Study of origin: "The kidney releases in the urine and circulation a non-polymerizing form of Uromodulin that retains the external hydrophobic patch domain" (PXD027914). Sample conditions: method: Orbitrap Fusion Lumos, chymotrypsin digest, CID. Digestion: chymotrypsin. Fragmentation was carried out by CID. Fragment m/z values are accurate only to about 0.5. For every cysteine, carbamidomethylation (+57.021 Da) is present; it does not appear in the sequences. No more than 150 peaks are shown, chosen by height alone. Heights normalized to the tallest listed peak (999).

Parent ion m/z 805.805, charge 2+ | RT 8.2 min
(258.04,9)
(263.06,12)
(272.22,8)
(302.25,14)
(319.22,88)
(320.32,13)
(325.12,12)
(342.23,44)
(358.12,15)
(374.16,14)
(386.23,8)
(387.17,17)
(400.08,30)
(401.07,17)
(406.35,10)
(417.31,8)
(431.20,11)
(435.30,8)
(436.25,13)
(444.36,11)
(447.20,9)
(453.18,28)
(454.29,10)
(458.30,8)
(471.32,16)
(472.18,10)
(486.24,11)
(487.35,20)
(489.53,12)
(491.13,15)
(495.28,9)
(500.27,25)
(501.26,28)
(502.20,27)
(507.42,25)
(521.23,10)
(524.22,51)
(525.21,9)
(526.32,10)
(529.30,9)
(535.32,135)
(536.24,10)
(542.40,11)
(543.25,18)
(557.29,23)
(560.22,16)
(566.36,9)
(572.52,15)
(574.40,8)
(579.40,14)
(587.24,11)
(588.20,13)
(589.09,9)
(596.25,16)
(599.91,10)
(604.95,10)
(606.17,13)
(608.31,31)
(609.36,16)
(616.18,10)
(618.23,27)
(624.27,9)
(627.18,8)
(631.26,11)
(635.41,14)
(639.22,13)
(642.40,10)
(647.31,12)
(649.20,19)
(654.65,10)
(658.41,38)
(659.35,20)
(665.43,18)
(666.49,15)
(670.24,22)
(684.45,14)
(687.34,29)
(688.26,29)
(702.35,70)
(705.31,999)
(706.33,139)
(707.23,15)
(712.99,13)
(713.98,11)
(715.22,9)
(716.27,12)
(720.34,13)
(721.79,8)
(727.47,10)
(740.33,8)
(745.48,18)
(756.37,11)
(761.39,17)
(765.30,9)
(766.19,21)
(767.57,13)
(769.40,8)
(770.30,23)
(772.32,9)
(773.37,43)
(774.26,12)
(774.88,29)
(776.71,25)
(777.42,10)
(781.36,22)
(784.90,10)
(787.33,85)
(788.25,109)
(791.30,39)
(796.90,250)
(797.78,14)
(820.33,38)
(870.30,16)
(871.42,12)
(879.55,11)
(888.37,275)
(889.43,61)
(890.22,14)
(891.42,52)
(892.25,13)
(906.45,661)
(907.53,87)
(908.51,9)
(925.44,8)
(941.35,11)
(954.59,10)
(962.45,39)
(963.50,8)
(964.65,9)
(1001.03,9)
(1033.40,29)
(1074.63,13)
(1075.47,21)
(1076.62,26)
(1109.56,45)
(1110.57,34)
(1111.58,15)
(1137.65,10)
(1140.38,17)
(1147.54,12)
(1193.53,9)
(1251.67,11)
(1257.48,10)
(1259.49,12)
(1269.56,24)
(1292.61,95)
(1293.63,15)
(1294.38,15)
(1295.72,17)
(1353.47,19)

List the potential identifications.
EKCCAAADPHECY
Certainty: 0.99

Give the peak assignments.
342.23 y2 +CY | 608.31 y4 +HE | 705.31 y5 +P | 820.33 y6 +D | 891.42 y7 +A | 962.45 y8 +A | 1033.40 y9 +A | 791.30 b7 | 906.45 b8 +D | 1269.56 b11 +PHE | 453.18 y3-H2O | 687.34 y5-H2O | 702.35 b6-H2O | 773.37 b7-H2O | 888.37 b8-H2O | 796.90 p-H2O²⁺ | 454.29 y3-H2O+i | 609.36 y4+i | 706.33 y5+i | 774.26 b7-H2O+i | 892.25 y7+i | 907.53 b8+i | 963.50 y8+i

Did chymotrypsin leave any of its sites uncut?
It has none.

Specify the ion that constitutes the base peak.
m/z 705.31 is labelled y5, which refers to the last 5 residues (PHECY), charge 1+.

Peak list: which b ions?
b7, b8 and b11.

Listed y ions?
y2, y4, y5, y6, y7, y8 and y9.